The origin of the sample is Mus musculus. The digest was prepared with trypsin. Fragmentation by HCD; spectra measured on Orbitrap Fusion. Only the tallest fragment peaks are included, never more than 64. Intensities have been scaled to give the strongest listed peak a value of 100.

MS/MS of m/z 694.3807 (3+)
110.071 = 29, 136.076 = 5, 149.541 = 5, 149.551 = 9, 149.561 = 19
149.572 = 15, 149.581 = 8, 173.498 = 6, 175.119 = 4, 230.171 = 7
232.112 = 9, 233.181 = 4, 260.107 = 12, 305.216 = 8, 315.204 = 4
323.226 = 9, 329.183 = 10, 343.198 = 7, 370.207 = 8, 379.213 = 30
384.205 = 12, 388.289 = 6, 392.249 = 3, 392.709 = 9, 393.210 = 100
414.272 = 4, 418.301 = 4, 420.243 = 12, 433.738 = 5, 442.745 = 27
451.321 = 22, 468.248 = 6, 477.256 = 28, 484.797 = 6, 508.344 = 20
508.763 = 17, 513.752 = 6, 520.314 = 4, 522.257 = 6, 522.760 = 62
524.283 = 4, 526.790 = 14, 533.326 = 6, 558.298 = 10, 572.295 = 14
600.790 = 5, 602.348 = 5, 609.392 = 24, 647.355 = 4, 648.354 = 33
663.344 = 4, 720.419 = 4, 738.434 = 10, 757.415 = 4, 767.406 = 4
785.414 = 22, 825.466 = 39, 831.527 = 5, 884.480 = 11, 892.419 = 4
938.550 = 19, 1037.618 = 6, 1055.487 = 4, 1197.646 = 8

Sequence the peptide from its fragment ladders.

The precursor appears at m/z 694.3807 with charge 3+; its neutral mass is 2080.120 Da.

From the C-terminus, the y series, with water plus one proton (19.018) as its origin:
y1 451.321: +432.303 = K(+304.21)
y2 508.344: +57.023 = G
y3 609.392: +101.048 = T
y4 738.434: +129.042 = E
y5 825.466: +87.032 = S
y6 938.550: +113.084 = L/I
y7 1037.618: +99.068 = V
y8 1197.646: +160.028 = C(+57.02)
Mass difference, last y ion to MH+: 883.48 = unidentified residues

b ions read from the N-terminal end; the starting point is a proton (1.007):
b1 420.243: +419.236 = D with the terminal +304.21
b2 533.326: +113.083 = L/I
b3 648.354: +115.028 = tentatively D
b4 785.414: +137.060 = H
b5 884.480: +99.066 = V

That gives (+304.21)-DL[115.028]HVC(+57.02)VLSETGK(+304.21); these steps do not settle the rest. L = Leu or Ile.

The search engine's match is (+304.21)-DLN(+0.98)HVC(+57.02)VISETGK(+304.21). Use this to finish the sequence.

N(+0.98) weighs 115.027, for the gap of 115.028.
The whole peptide comes to 2080.112 Da, against 2080.120 measured.

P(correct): 99%
Fragment assignments: 110.07 is immonium H, 232.11 is int(VC(+57.02)-CO), 260.11 is int(VC(+57.02)), 305.22 is intact tag, 384.21 is b4-H2O²⁺, 392.25 is a1, 393.21 is b4²⁺, 420.24 is b1, 433.74 is b5-H2O²⁺, 442.75 is b5²⁺, 451.32 is y1, 508.34 is y2, 513.75 is b6-H2O²⁺, 522.76 is b6²⁺, 533.33 is b2, 572.30 is b7²⁺, 609.39 is y3, 648.35 is b3, 663.34 is b9-H2O²⁺, 720.42 is y4-H2O, 738.43 is y4, 757.42 is a4, 767.41 is b4-H2O, 785.41 is b4, 825.47 is y5, 884.48 is b5, 938.55 is y6, 1037.62 is y7, 1197.65 is y8